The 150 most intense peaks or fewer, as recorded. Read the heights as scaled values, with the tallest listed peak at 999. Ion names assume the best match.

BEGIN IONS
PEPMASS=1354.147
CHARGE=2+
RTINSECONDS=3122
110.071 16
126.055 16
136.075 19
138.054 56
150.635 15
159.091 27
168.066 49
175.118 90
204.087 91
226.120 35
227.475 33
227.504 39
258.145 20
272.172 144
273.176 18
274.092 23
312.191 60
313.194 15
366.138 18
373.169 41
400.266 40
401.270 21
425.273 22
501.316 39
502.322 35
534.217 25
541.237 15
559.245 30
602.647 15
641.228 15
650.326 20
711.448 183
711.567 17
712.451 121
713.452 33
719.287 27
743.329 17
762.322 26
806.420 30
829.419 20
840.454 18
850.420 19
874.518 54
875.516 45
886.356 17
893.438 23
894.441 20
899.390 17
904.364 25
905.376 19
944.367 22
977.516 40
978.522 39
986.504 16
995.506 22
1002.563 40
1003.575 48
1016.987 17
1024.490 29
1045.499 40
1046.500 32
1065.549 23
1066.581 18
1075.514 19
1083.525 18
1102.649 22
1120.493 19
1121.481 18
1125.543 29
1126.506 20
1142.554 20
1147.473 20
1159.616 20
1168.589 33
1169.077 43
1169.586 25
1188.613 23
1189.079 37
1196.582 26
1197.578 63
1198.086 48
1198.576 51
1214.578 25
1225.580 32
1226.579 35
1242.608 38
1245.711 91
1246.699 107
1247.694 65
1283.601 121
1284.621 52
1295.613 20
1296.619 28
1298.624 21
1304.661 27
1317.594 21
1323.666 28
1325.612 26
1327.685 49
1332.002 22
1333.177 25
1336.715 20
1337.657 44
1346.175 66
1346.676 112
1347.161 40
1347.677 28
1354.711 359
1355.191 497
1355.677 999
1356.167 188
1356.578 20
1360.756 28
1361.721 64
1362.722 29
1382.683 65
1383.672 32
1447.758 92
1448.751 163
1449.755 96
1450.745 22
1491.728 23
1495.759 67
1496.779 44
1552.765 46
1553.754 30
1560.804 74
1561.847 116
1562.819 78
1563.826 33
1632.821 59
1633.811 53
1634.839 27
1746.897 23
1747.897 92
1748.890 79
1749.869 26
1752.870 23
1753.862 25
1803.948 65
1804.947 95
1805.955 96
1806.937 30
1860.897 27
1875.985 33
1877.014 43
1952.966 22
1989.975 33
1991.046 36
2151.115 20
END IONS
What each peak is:
* 136.075 = immonium Y
* 159.091 = immonium W
* 175.118 = y(1)
* 258.145 = b(3)
* 272.172 = y(2)
* 273.176 = y(2)+i
* 312.191 = internal PIT
* 313.194 = internal PIT+i
* 373.169 = b(4)
* 400.266 = y(3)
* 401.270 = y(3)+i
* 501.316 = y(4)
* 541.237 = b(5)-H2O
* 559.245 = b(5)
* 711.448 = y(6)
* 712.451 = y(6)+i
* 713.452 = y(6)+2i
* 719.287 = b(6)
* 874.518 = y(7)
* 875.516 = y(7)+i
* 886.356 = b(8)-H2O
* 904.364 = b(8)
* 905.376 = b(8)+i
* 944.367 = b(9)-NH3
* 986.504 = y(18)-NH3^2
* 1002.563 = y(8)
* 1003.575 = y(8)+i
* 1147.473 = b(10)
* 1225.580 = y(21)^2
* 1245.711 = y(11)
* 1447.758 = y(13)
* 1746.897 = y(15)
* 1803.948 = y(16)
* 1804.947 = y(16)+i
* 1805.955 = y(16)+2i
Proposed peptides: {"SGLDWC(+57.02)NAGWLSDGSVQYPITKPR": 0.99}
Modifications: carbamidomethylation on C6
Theoretical neutral mass: 2706.2860 Da
Intensity explained: 22%
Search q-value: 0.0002
Protein's organism: Bos taurus
Precursor neutral mass: 2706.279 Da
Order taken from the database: S1-L3, N7-A8, S12-D13, G14-V16, P19-I20

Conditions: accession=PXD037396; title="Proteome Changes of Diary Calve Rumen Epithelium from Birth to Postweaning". The sample is from Bos taurus. The sample: strain: Holstein; material: rumen epithelium. Proteolysis: trypsin. Tandem mass spectra were obtained on Q Exactive HF by means of HCD fragmentation.